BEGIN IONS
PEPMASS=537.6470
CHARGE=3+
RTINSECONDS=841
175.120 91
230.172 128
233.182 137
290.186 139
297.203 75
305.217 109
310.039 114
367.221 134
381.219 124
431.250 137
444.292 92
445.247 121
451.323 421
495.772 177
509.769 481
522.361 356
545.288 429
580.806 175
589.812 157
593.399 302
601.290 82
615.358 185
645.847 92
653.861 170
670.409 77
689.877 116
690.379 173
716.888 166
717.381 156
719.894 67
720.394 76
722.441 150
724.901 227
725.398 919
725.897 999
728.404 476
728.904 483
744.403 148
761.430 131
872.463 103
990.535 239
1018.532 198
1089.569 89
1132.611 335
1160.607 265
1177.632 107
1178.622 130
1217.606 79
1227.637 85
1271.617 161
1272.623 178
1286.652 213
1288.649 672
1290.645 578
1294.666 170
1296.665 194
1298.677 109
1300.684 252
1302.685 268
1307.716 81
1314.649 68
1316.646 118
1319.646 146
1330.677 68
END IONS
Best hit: [TMTpro]-RGNEQEAAK[TMTpro] (99%)
Modifications: a TMTpro tag on the N-terminus and a TMTpro tag on K9
Theoretical neutral mass: 1609.9033 Da
Error: +9.8 ppm
Cleavages seen: 5 of 8
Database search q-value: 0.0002
From protein: Thyroid hormone receptor-associated protein 3 (Thrap3, Q569Z6)
Residues whose order the peaks leave open: R1-E4
Fragment ions:
ion	m/z
y1	451.323
y2	522.361
y3	593.399
y3²⁺	297.203
y4	722.441
b4	761.430
b4²⁺	381.219
b5²⁺	445.247
b6	1018.532
b6²⁺	509.769
b7	1089.569
b7²⁺	545.288
b8	1160.607
b8²⁺	580.806
b3-NH3	615.358
b4-NH3	744.403
b5-NH3	872.463
a6	990.535
a8	1132.611
cleaved tag	305.217

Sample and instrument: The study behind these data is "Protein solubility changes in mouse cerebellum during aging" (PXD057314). Organism: Mus musculus. Sample conditions: run type: fraction series; material: cerebellum; fraction: 54. Proteins were digested with trypsin. Recorded with HCD fragmentation (instrument: Orbitrap Exploris 480).